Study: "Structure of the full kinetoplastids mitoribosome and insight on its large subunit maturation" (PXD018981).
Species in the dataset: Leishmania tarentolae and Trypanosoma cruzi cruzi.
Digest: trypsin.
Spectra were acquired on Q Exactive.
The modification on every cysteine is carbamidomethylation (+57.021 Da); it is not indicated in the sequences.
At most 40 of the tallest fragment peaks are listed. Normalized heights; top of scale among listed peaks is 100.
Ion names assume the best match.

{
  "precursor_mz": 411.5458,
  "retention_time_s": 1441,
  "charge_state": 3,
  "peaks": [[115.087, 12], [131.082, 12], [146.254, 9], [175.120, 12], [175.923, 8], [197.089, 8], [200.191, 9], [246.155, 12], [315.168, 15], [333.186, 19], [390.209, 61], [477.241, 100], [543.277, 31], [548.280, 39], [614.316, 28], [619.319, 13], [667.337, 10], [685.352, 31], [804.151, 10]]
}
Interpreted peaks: y1 = 175.120, y2 = 246.155, y3 = 333.186, y4 = 390.209, y5 = 477.241, y6 = 548.280, y7 = 619.319, b5 = 543.277, b6 = 614.316, b7 = 685.352, b7-H2O = 667.337
Ranking:
#1 KDVEAAAASGSAR | confident, 99%
Calculated mass: 1231.6157 Da; Backbone bonds with an ion: 8 of 12; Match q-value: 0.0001; Precursor neutral mass: 1231.616 Da; Residues the ladder does not order: K1-A5